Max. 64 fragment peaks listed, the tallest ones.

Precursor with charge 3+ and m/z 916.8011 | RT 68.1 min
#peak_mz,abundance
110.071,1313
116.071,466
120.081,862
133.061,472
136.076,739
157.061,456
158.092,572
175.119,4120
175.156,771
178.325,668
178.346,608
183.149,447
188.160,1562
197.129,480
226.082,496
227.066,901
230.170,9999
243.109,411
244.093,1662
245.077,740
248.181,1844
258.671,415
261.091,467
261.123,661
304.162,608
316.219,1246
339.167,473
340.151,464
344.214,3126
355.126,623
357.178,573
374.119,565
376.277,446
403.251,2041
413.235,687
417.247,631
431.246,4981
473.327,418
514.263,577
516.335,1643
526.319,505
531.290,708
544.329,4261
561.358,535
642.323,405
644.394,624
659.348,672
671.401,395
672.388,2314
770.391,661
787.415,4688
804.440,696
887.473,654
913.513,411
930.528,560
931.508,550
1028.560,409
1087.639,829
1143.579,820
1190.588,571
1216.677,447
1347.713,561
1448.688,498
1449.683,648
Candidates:
1. (+229.16)-NSLQDQLDEEMEAK(+229.16)QNLER (very high, 99%)
Molecular formula: C108[13C]8H192N30[15N]2O42S
Precursor mass error: +0.5 ppm
Share of listed intensity explained: 73%
Bonds covered: 15 of 18
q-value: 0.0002
Organism: Homo sapiens
Ions assigned:
| m/z | ion |
|---|---|
| 175.119 | y1 |
| 304.162 | y2 |
| 417.247 | y3 |
| 531.290 | y4 |
| 659.348 | y5 |
| 1087.639 | y7 |
| 1216.677 | y8 |
| 1347.713 | y9 |
| 344.214 | b1 |
| 431.246 | b2 |
| 544.329 | b3 |
| 672.388 | b4 |
| 787.415 | b5 |
| 1028.560 | b7 |
| 1143.579 | b8 |
| 158.092 | y1-NH3 |
| 514.263 | y4-NH3 |
| 642.323 | y5-NH3 |
| 413.235 | b2-H2O |
| 526.319 | b3-H2O |
| 770.391 | b5-NH3 |
| 316.219 | a1 |
| 403.251 | a2 |
| 516.335 | a3 |
| 644.394 | a4 |
| 227.066 | int(DE-H2O) |
| 243.109 | int(QN) |
| 244.093 | int(QD) |
| 245.077 | int(DE) |
| 261.091 | int(EM) |
| 357.178 | int(LQD) |
| 374.119 | int(DEE) |
| 671.401 | int(AK(+229.16)QN) |
| 230.170 | tag ion |

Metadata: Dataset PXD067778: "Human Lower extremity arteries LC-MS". Material from Homo sapiens was analysed. Lower extremity artery tissue from amputations; proteins digested and TMT6-labelled, pooled, analysed by LC-MS/MS on a TripleTOF 5600 with a 95 min gradient, two repeat injections. Conditions of this sample: material: lower extremity artery. The protease used was trypsin. Spectra were recorded on TripleTOF 5600 using HCD fragmentation.